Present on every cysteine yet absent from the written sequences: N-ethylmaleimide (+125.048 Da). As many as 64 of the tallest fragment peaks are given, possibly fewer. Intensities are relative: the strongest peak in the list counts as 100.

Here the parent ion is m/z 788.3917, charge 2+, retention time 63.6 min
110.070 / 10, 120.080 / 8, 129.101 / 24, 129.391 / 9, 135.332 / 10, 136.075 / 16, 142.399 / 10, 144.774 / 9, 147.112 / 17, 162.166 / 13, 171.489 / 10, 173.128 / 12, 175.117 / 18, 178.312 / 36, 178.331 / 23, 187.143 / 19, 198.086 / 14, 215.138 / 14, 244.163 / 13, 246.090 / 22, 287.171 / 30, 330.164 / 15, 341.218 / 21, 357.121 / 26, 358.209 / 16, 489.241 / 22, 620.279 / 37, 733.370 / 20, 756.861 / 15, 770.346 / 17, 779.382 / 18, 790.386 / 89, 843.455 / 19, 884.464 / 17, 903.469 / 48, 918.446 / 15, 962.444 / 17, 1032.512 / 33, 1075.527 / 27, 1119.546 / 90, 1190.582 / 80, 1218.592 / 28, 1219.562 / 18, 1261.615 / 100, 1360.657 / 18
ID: GTGVAASELGLMAGADR, probability 99%
Molecular formula: C64H110N20O24S
Matched intensity: 51%
Measured neutral mass: 1574.769 Da
Residues the ladder does not order: G1-V4, A13-D16
Identified fragments:
y1: 175.117
y5: 489.241
y6: 620.279
y7: 733.370
y8: 790.386
y9: 903.469
y10: 1032.512
y11: 1119.546
y12: 1190.582
y13: 1261.615
b3-H2O: 198.086
p-H2O 2+: 779.382
internal-SEL: 330.164

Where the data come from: The study's record names Yarrowia lipolytica and Rhodotorula toruloides. Conditions of this sample: strain: IFO0880; material: cells; method: label-free data-dependent acquisition, Orbitrap Fusion Lumos. Proteins were cut into peptides with trypsin. Note that fragmentation was by HCD.